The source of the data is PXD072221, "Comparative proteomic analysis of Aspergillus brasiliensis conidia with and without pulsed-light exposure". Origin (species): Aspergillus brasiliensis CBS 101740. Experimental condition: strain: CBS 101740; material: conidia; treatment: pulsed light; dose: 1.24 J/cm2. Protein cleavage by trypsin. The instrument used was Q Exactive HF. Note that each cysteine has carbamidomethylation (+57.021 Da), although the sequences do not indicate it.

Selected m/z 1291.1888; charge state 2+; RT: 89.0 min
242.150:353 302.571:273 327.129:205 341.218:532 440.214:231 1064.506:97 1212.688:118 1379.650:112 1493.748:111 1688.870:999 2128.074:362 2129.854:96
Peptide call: LQVLPDNIPVLSVEALTTMGWER, highly likely
Modified residues: none | Elemental formula: C116H189N29O35S | Theoretical neutral mass: 2580.3622 Da | Error: +0.3 ppm | Explained intensity: 83% | Backbone bonds with an ion: 6 of 22 | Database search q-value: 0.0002 | Residues the ladder does not order: L1-Q2, P5-I8, P9-L11, S12-E14, A15-R23
Peak labels: [(242.150, "b2"), (327.129, "PDN internal"), (341.218, "b3"), (440.214, "LPDN internal"), (1064.506, "y9"), (1379.650, "y12"), (1688.870, "y15"), (2128.074, "y19")]